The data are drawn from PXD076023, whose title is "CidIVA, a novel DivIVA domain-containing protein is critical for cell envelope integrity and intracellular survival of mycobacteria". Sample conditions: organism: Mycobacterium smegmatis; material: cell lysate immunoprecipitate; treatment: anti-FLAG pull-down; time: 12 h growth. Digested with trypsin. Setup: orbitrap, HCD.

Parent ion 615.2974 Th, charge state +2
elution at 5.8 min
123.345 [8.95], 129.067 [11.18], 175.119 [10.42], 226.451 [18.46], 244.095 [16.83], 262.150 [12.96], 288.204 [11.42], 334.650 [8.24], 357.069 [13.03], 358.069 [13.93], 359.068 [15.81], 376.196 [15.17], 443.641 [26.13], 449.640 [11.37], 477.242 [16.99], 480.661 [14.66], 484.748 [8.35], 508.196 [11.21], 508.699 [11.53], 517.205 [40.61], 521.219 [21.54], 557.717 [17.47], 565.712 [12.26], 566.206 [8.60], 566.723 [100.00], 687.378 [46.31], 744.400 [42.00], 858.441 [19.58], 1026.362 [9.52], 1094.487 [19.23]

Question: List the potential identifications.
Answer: AGDQNGPLTNSR
Est. probability: 0.99
Other possibilities: none

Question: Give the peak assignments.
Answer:
| m/z | ion |
|---|---|
| 129.07 | b2 |
| 175.12 | y1 |
| 244.10 | b3 |
| 262.15 | y2 |
| 376.20 | y3 |
| 477.24 | y4 |
| 484.75 | y9-H2O++ |
| 687.38 | y6 |
| 744.40 | y7 |
| 858.44 | y8 |

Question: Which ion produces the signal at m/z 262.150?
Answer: Assignment for m/z 262.150: y2, i.e. the last 2 residues (SR), charge 1+.

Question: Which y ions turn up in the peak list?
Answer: y1, y2, y3, y4, y6, y7 and y8.

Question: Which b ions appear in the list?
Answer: b2 and b3.

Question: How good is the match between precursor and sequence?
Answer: Against the calculated m/z of 615.2971, the error is +0.5 ppm.